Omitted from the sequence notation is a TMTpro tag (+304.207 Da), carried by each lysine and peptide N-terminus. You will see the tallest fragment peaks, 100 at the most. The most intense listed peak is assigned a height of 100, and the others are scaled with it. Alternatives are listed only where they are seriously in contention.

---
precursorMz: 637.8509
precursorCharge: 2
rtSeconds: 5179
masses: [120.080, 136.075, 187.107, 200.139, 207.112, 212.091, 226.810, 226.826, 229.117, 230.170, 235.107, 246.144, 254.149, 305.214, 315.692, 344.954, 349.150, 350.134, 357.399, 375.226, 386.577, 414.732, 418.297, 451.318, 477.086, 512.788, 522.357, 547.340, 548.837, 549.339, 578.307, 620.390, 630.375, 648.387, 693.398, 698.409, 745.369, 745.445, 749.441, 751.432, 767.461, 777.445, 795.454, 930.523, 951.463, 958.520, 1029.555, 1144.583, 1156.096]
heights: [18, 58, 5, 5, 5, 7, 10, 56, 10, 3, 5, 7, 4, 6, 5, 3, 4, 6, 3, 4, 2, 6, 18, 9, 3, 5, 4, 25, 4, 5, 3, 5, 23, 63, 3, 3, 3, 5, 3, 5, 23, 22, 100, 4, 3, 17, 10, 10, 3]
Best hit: LETFYANI (0.99)
Elemental formula: C54[13C]7H92N10[15N]2O17
Theoretical neutral mass: 1273.6879 Da
Matched intensity: 69%
Backbone bonds with an ion: 6 of 7
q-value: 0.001
Taxon: Bdellovibrio bacteriovorus
Measured neutral mass: 1273.687 Da
Annotation: b4 (795.45), b3 (648.39), Imm-Y (136.08), b2 (547.34), b3-H2O (630.38), a4 (767.46), b4-H2O (777.45), Imm-F (120.08), b1 (418.30), b5 (958.52), y2-NH3 (229.12), b6 (1029.56), y2 (246.14), tag ion (305.21), internal-YA-CO (207.11), a3 (620.39), internal-YA (235.11), internal-YAN (349.15), a5 (930.52)

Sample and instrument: This one is from Bdellovibrio bacteriovorus HD100. Enzyme: trypsin. The mass spectrometer was Orbitrap Fusion Lumos.